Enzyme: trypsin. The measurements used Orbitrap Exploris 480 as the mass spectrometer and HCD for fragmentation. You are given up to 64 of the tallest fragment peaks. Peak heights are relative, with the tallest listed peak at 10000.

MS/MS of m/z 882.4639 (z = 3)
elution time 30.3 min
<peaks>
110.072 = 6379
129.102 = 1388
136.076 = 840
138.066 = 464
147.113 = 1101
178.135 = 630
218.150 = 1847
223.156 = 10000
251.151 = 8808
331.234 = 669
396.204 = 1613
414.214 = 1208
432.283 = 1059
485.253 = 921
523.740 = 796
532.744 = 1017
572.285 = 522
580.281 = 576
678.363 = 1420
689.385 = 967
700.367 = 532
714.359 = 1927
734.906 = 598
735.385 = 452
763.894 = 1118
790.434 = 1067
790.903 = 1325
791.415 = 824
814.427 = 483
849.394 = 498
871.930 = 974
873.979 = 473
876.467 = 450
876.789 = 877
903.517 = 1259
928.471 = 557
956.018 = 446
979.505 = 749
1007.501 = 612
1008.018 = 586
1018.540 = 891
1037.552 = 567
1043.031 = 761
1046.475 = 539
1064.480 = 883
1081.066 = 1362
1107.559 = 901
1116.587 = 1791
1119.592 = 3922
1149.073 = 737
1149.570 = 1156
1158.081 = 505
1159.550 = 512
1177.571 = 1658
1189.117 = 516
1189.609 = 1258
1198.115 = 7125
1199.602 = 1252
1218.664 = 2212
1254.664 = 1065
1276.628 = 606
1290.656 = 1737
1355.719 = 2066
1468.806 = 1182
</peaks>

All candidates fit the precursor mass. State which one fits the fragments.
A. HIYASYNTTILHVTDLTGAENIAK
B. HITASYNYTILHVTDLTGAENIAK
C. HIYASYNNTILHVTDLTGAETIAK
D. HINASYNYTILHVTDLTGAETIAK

Best fit: C
How many b and y ions match? 15 for A, 7 for B, 38 for C and 30 for D.

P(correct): 99%
Fragment assignments: imm H at 110.072; y1-H2O+ at 129.102; imm Y at 136.076; y1+ at 147.113; y2+ at 218.150; a2+ at 223.156; b2+ at 251.151; y3+ at 331.234; b3-H2O+ at 396.204; b3+ at 414.214; y4+ at 432.283; b4+ at 485.253; b9-H2O++ at 523.740; b9++ at 532.744; b5+ at 572.285; b10-H2O++ at 580.281; y13++ at 678.363; y7+ at 689.385; b12++ at 714.359; y14++ at 734.906; b13++ at 763.894; y8+ at 790.434; b14++ at 814.427; b7+ at 849.394; b15++ at 871.930; precursor-NH3+++ at 876.789; y9+ at 903.517; b16++ at 928.471; y18++ at 956.018; b18++ at 1007.501; y10+ at 1018.540; y19++ at 1037.552; b19++ at 1043.031; b9-H2O+ at 1046.475; b9+ at 1064.480; y20++ at 1081.066; b20++ at 1107.559; y21++ at 1116.587; y11+ at 1119.592; b21-H2O++ at 1149.073; b21-NH3++ at 1149.570; b21++ at 1158.081; b10-H2O+ at 1159.550; b10+ at 1177.571; y22-H2O++ at 1189.117; y22-NH3++ at 1189.609; y22++ at 1198.115; y12+ at 1218.664; y23++ at 1254.664; b11+ at 1290.656; y13+ at 1355.719; y14+ at 1468.806